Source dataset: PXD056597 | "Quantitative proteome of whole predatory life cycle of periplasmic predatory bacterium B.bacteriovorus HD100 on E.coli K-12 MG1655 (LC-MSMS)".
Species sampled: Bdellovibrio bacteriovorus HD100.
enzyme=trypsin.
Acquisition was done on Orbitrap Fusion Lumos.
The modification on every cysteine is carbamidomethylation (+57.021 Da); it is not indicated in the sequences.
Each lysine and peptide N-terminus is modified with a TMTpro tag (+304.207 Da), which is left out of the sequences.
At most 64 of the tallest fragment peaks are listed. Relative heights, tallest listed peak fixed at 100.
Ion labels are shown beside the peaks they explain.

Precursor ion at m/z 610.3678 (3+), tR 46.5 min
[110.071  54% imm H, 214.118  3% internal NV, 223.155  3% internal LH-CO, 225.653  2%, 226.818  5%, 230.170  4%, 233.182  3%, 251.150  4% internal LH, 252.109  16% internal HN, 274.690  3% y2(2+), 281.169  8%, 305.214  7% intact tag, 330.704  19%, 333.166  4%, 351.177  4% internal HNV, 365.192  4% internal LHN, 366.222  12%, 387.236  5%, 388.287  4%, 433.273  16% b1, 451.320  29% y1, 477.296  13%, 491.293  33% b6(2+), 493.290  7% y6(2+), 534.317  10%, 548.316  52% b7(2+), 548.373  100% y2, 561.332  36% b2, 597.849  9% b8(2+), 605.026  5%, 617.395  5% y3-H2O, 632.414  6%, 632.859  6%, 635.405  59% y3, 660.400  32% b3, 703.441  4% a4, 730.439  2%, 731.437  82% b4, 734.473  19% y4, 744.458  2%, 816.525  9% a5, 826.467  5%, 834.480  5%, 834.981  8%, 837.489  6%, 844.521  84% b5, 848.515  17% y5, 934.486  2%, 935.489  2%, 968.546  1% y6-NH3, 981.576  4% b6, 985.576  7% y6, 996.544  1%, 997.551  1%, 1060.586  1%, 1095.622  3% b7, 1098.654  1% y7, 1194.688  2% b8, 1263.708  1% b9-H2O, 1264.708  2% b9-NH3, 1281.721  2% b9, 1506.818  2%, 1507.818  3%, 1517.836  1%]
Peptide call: QQVALHNVSPK
Confidence: leaning, 65%
Close rivals: QQVAIHNVSPK, doubtful, 35%
Measured neutral mass: 1828.082 Da